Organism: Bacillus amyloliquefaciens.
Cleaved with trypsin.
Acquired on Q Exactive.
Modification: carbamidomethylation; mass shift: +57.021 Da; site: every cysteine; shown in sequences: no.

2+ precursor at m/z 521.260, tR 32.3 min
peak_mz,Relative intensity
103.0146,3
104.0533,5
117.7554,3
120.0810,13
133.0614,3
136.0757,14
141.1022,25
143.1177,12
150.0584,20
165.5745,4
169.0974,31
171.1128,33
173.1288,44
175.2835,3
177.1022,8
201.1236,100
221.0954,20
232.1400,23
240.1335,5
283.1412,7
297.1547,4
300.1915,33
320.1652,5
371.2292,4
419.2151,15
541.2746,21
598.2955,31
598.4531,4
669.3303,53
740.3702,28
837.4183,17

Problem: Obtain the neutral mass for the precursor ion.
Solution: Using (m/z − 1.00728) × 2, the mass is 1040.505 Da.

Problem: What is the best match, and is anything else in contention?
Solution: GFPAAGPPDGR (99%)

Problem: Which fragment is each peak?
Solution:
232.1400  y2
541.2746  y5
669.3303  y7
740.3702  y8
837.4183  y9
419.2151  y9++
598.2955  b7
177.1022  a2
240.1335  int. PAA
297.1547  int. PAAG
120.0810  imm. F

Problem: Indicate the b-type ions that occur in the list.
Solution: b7.